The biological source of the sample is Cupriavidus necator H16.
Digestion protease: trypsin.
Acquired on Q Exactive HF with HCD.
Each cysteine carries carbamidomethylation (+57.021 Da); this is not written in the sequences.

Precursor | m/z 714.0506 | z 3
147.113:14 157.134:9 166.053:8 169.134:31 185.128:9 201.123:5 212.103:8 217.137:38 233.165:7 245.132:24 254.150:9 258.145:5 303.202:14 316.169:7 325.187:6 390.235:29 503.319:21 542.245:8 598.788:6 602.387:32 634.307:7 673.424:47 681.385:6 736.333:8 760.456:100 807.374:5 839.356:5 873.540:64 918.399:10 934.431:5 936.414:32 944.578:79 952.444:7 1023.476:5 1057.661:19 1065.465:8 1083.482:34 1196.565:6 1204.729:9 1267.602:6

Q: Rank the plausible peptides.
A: LMASAFDAEFIALSAVLSGVK
Probability: 0.99
Competing matches: -

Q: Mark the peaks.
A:
ion	m/z
y1+	147.11
y3+	303.20
y4+	390.24
y5+	503.32
y6+	602.39
y7+	673.42
y8+	760.46
y9+	873.54
y10+	944.58
y11+	1057.66
y12+	1204.73
b2+	245.13
b3+	316.17
b7+	736.33
b8+	807.37
b9+	936.41
b10+	1083.48
b11+	1196.57
b12+	1267.60
b9-H2O+	918.40
b10-H2O+	1065.47
a2+	217.14
internal IA-CO	157.13
internal IA	185.13
internal LS	201.12
internal SAV	258.15

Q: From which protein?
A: Replication-associated recombination protein A (H16_A0763, Q0KDL0), residues 70 to 90.

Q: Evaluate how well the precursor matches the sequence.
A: We calculate m/z 714.0501, so the error is +0.7 ppm.